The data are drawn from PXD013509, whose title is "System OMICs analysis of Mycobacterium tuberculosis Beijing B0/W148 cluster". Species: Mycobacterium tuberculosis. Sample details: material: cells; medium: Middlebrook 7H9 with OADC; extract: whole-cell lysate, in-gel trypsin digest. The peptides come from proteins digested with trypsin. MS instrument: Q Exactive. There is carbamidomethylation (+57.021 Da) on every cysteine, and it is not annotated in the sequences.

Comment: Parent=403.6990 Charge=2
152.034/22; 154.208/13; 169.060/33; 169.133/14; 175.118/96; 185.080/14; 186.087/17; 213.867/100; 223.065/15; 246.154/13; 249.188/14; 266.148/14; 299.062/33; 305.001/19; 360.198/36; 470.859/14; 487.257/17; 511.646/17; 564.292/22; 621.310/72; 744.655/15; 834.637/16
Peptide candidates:
  GQGGFGGAR: confident
Formula: C33H51N13O11; Error: +0.4 ppm; Intensity explained: 46%; Bonds covered: 5 of 8; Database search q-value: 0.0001; From protein: 3-hydroxyacyl-thioester dehydratase Y (htdY, I6YBZ8); Residues: 143-151; Precursor neutral mass: 805.383 Da; Order taken from the database: G1-Q2, G4-F5
Peak labels: b2-NH3 169.060, y1 175.118, b2 186.087, y2 246.154, y4 360.198, y6 564.292, y7 621.310